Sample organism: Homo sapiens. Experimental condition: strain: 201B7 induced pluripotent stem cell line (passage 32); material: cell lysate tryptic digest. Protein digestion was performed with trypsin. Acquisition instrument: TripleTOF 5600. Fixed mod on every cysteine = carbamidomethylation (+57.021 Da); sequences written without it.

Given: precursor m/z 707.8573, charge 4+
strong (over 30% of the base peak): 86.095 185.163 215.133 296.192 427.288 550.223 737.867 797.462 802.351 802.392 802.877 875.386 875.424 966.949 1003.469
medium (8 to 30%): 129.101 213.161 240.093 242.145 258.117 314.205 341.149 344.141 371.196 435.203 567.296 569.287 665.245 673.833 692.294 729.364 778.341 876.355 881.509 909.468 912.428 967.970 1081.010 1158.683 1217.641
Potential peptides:
1) LVTLLQEVDTIEQETIKPLDDCQK - 99%
Modifications: only the fixed ones
Formula: C122H206N30O44S
Calculated monoisotopic mass: 2827.4525 Da
Precursor error: -18.5 ppm
Share of listed intensity explained: 65%
Bond coverage: 17 of 23
Source protein: Cytokine receptor-like factor 3 (CRLF3, Q8IUI8)
Location: 74-97
Organism: Homo sapiens
Precursor neutral mass: 2827.400 Da
Residues the ladder does not order: L1-V2, L5-Q6, T10-I11, T15-I16, C22-K24
Peak assignments: imm(L/I) = 86.095, y1-H2O = 129.101, a2 = 185.163, b2 = 213.161, b3-H2O = 296.192, b3 = 314.205, internal EVD = 344.141, b4 = 427.288, y3 = 435.203, y4 = 550.223, y5 = 665.245, y11 2+ = 673.833, y12-NH3 2+ = 729.364, y12 2+ = 737.867, y6 = 778.341, b7 = 797.462, y13 2+ = 802.392, y7 = 875.386, y15 2+ = 909.468, y16 2+ = 966.949, y8 = 1003.469, y18 2+ = 1081.010, y10 = 1217.641